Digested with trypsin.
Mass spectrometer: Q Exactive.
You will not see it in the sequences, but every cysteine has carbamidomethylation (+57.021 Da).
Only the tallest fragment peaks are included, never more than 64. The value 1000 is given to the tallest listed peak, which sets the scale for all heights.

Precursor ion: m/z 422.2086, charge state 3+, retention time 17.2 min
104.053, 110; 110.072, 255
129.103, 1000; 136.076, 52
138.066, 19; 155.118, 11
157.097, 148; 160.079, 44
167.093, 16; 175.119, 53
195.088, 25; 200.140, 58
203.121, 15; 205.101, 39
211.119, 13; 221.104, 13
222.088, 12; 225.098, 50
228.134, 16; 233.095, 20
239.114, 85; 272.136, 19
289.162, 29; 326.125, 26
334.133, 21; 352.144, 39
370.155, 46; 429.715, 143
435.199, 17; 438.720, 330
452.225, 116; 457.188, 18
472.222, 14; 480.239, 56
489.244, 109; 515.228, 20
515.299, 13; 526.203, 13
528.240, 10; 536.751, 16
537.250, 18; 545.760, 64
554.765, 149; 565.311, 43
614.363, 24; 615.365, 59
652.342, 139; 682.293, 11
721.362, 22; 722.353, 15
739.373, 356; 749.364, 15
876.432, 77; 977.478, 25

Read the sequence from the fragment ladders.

Since the precursor at m/z 422.2086 has charge 3+, its neutral mass is 1263.604 Da.

y series, C-terminal residue first, counted from water plus a proton (19.018):
y1 175.119: +156.101 = R
y2 289.162: +114.043 = N
y3 452.225: +163.063 = Y
y4 565.311: +113.086 = L/I
y5 652.342: +87.031 = S
y6 739.373: +87.031 = S
y7 876.432: +137.059 = H
y8 977.478: +101.046 = T
What is left from the last y ion to MH+: 287.13 = a gap that fits M + R, or T + W (order open)

Partial sequence: [287.13 Da]THSSLYNR. L is written for L/I.

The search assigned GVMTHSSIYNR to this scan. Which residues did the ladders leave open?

287.13 Da is GVM, whose residues add up to 287.130.
Total: 1263.603 Da calculated, 1263.604 Da from the precursor.

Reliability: very strong
Peak labels:
  175.119 y1
  289.162 y2
  452.225 y3
  565.311 y4
  652.342 y5
  739.373 y6
  876.432 y7
  438.720 y7²⁺
  977.478 y8
  489.244 y8²⁺
  554.765 y9²⁺
  157.097 b2
  272.136 y2-NH3
  435.199 y3-NH3
  721.362 y6-H2O
  722.353 y6-NH3
  429.715 y7-H2O²⁺
  480.239 y8-H2O²⁺
  682.293 b7-H2O
  536.751 b10-H2O²⁺
  129.103 a2
  205.101 MT-CO internal
  211.119 TH-CO internal
  221.104 TH-H2O internal
  225.098 HS internal
  233.095 MT internal
  239.114 TH internal
  352.144 MTH-H2O internal
  370.155 MTH internal
  457.188 MTHS internal
  104.053 Imm-M
  110.072 Imm-H
  136.076 Imm-Y
  537.250 b10-H2O²⁺ iso1